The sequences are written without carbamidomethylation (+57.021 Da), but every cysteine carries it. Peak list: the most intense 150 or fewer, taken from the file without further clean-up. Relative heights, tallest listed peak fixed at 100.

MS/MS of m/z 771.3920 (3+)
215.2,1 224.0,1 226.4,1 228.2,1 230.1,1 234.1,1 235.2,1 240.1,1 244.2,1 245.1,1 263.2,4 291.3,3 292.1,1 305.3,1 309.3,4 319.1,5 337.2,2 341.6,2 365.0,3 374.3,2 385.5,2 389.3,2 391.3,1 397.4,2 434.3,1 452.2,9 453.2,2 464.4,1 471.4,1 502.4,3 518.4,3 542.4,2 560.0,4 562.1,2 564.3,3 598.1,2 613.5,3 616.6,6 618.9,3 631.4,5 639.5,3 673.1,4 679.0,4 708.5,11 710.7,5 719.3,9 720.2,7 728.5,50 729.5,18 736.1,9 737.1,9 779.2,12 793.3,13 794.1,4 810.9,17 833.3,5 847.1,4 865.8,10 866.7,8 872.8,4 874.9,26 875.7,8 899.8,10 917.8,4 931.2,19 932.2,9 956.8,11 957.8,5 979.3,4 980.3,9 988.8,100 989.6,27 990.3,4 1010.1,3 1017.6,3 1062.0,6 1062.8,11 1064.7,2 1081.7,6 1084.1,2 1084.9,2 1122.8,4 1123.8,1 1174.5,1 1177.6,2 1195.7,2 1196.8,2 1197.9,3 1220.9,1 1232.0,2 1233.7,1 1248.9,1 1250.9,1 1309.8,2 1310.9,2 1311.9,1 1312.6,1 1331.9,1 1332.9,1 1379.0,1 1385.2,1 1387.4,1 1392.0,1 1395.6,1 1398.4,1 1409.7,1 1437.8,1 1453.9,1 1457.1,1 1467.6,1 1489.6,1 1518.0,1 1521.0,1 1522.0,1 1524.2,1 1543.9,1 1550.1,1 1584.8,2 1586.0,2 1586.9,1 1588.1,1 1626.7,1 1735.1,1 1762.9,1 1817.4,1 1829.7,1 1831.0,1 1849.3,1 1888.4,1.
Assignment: (+42.01)-FFDLQM(+15.99)QLLDKFPIEGGQK
Confidence: moderate, 75%
Next best: another sequence or form (very low, 25%)
Measured neutral mass: 2311.154 Da
Identified fragments:
y5: 518.4
y6: 631.4
y7: 728.5
y7++: 365.0
y9++: 502.4
y10++: 560.0
y11++: 616.6
y12++: 673.1
y13++: 737.1
y14++: 810.9
y15++: 874.9
y16++: 931.2
y17++: 988.8
y18+++: 708.5
b3: 452.2
b8: 1081.7
b9++: 598.1
b11++: 719.3
b12++: 793.3
y6-H2O: 613.5
y15-H2O++: 865.8
b2-H2O: 319.1
a2: 309.3
b3 iso1: 453.2
y7 iso1: 729.5

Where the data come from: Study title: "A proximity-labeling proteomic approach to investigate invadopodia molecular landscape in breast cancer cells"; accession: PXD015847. Sample species: Homo sapiens. Recorded for this sample: strain: MDA-MB-231; material: cells; extract: avidin pulldown of biotinylated proteins. The proteins had been digested by trypsin. Analysis was carried out on LTQ Orbitrap Velos. Expect fragment mass errors of up to 0.5 m/z.